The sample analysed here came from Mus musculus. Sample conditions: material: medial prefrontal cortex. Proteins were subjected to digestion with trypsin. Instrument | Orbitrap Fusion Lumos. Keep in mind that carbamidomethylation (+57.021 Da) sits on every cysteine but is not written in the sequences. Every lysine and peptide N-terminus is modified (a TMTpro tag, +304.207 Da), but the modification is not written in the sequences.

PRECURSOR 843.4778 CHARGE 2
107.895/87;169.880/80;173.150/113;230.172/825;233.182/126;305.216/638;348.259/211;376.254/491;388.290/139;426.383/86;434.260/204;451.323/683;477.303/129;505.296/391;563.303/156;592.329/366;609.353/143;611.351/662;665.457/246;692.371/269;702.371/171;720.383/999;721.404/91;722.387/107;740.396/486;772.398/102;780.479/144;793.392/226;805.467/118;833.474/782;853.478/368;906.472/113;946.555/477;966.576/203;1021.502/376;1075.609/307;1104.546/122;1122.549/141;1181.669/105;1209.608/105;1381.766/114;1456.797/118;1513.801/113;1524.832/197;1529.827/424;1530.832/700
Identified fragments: 451.323 [y1 +K]; 611.351 [y2 +C]; 740.396 [y3 +E]; 853.478 [y4 +L]; 966.576 [y5 +L]; 1181.669 [y7 +SQ]; 376.254 [b1 +A]; 505.296 [b2 +E]; 592.329 [b3 +S]; 720.383 [b4 +Q]; 833.474 [b5 +L]; 946.555 [b6 +L]; 1075.609 [b7 +E]; 722.387 [y3-H2O]; 702.371 [b4-H2O]; 348.259 [a1]; 477.303 [a2]; 305.216 [tag ion]
Top hit: AESQLLECK
Conf.: confident, 99%
Also possible: none
Modifications: only the fixed ones | Chemical formula: C60[13C]14H126N14[15N]4O23S | Calculated mass: 1684.9315 Da | Cleavages seen: 8 of 8 | Taxon: Mus musculus | Precursor neutral mass: 1684.941 Da | Order not fixed by the main ion series: none